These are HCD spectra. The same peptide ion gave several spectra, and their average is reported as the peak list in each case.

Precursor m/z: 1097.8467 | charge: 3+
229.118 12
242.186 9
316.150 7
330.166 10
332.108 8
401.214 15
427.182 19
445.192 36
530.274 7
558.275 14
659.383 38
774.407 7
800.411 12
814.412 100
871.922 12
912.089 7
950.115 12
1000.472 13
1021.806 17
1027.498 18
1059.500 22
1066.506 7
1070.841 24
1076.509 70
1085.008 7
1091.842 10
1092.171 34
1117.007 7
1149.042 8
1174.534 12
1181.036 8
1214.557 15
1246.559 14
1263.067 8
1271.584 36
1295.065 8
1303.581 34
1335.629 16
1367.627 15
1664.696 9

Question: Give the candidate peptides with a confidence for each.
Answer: LDSELKNMQDM(ox)VEDYRNKYEDEINKR
Estimated confidence: 99%

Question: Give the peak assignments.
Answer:
mz,ion
229.12,b2
242.19,int LK
316.15,b3
330.17,int SEL
332.11,int DSE
427.18,b4-18
445.19,b4
530.27,a5
558.28,b5
659.38,y5
774.41,y6
800.41,b7
814.41,y12(2+)
871.92,y13(2+)
1021.81,y24(3+)
1059.50,b9
1066.51,y8
1076.51,parent-64(3+)
1085.01,y17-64(2+)
1091.84,parent-18(3+)
1092.17,parent-17(3+)
1117.01,y17(2+)
1149.04,y18-64(2+)
1174.53,b10
1181.04,y18(2+)
1214.56,y19-64(2+)
1246.56,y19(2+)
1271.58,y20-64(2+)
1295.07,y20-17(2+)
1303.58,y20(2+)
1335.63,y21-64(2+)
1367.63,y21(2+)
1664.70,b14